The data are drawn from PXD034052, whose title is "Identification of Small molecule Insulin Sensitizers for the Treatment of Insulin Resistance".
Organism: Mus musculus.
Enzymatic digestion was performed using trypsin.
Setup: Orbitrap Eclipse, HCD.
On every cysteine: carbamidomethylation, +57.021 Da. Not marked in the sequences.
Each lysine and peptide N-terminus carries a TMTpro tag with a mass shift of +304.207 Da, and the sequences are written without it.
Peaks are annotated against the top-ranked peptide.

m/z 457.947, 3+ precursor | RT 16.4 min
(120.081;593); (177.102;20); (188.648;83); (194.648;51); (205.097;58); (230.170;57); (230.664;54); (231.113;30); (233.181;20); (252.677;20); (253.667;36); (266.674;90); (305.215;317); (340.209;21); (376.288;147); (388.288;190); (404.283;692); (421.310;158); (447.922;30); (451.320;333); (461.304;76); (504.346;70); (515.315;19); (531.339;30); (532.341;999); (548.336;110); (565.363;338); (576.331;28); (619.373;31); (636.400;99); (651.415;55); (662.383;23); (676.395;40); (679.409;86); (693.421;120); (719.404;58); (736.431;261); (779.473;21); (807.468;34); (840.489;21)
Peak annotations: 532.341 is b2 | 404.283 is b1 | 120.081 is imm(F) | 565.363 is y2 | 451.320 is y1 | 305.215 is whole tag | 736.431 is b4 | 376.288 is a1 | 693.421 is y4 | 548.336 is y2-NH3 | 636.400 is y3 | 679.409 is b3 | 504.346 is a2 | 205.097 is internal FG | 719.404 is b4-NH3 | 651.415 is a3 | 676.395 is y4-NH3 | 807.468 is b5 | 619.373 is y3-NH3 | 662.383 is b3-NH3 | 779.473 is a5 | 840.489 is y5 | 177.102 is internal FG-CO | 515.315 is b2-NH3
Proposed sequence: VQFGANK
Reliability: 0.99
PTMs: only the fixed ones | Chemical formula: C50[13C]14H104N12[15N]4O16 | Monoisotopic mass: 1370.8167 Da | Matched intensity: 82% | Cleavages seen: 6 of 6 | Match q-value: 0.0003 | Measured neutral mass: 1370.819 Da